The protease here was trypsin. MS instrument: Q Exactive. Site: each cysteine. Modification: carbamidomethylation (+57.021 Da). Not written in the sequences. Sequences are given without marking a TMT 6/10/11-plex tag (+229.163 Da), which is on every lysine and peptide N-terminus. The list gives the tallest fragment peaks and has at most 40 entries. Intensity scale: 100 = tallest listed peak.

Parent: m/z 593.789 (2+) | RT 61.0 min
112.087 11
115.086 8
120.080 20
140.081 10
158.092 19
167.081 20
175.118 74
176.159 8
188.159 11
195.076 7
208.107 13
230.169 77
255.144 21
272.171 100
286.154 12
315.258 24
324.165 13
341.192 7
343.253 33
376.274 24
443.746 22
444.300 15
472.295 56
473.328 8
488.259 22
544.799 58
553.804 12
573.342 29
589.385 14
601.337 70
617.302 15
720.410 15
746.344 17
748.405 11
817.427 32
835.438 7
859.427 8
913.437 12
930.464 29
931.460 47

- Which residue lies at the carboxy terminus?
  Arginine, written R.

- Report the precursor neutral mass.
  1185.563 Da = 2 × (m/z − 1.00728).

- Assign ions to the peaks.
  [(175.12, "y1"), (272.17, "y2"), (343.25, "b1"), (472.30, "b2"), (601.34, "b3"), (748.41, "b4"), (158.09, "y1-NH3"), (255.14, "y2-NH3"), (341.19, "y3-H3PO4"), (488.26, "y4-H3PO4"), (617.30, "y5-H3PO4"), (746.34, "y6-H3PO4"), (817.43, "b5-H3PO4"), (315.26, "a1"), (444.30, "a2"), (573.34, "a3"), (720.41, "a4"), (544.80, "prec-H3PO4^2+"), (112.09, "imm(R-NH3)"), (120.08, "imm(F)"), (230.17, "cleaved tag")]

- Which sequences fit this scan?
  1. LEEFS(+79.97)PR (99%)

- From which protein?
  Cell adhesion molecule 4 (CADM4, Q8NFZ8), residues 79 to 85; the same sequence is also encoded elsewhere (other genes: 1).

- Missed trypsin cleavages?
  None present.

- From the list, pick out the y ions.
  y1 and y2.